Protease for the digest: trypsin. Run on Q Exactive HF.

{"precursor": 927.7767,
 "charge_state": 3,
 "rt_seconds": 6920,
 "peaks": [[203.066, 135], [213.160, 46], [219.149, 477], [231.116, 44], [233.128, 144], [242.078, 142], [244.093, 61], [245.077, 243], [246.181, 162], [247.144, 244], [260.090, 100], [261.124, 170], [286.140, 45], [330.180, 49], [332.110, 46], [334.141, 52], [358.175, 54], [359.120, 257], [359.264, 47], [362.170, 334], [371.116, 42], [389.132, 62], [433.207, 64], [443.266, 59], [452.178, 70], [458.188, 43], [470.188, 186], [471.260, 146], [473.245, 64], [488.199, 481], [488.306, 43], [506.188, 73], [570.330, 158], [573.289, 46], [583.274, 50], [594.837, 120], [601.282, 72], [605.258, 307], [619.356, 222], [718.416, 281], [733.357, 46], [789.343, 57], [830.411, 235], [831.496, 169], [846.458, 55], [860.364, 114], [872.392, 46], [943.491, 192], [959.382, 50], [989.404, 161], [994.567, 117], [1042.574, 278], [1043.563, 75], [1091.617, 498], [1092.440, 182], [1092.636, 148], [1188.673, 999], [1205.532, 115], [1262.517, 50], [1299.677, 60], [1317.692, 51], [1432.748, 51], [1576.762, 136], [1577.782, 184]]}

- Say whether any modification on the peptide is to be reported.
  Nope.

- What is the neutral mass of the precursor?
  Take the m/z, subtract 1.00728, multiply what remains by 3, and you get 2780.308 Da.

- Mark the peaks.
  246.181 → y2
359.264 → y3
488.306 → y4
619.356 → y5
718.416 → y6
831.496 → y7
994.567 → y8
1091.617 → y9
1188.673 → y10
594.837 → y10^2
1317.692 → y11
1432.748 → y12
1576.762 → y14
247.144 → b2
362.170 → b3
433.207 → b4
605.258 → b6
789.343 → b8
1092.440 → b11
1205.532 → b12
1299.677 → y11-H2O
872.392 → b9-H2O
219.149 → a2
203.066 → internal SD
213.160 → internal IV
231.116 → internal VM
233.128 → internal PY-CO
244.093 → internal DAG
245.077 → internal DE
261.124 → internal PY
286.140 → internal PST
332.110 → internal SDE
334.141 → internal FDA
358.175 → internal PPY
359.120 → internal DAGD
389.132 → internal GSDE
471.260 → internal PPYI
473.245 → internal IVME
488.199 → internal PSTSD
570.330 → internal PPYIV
601.282 → internal PSTSDI
733.357 → internal PYIVME

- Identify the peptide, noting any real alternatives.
  #1 VFDAGDPSTSDIGSDEPPYIVMELVK - 99%

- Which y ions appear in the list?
  y2, y3, y4, y5, y6, y7, y8, y9, y10, y11, y12 and y14.

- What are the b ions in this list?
  b2, b3, b4, b6, b8, b11 and b12.

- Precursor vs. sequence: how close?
  The calculated m/z comes out at 927.7774, for an error of -0.7 ppm.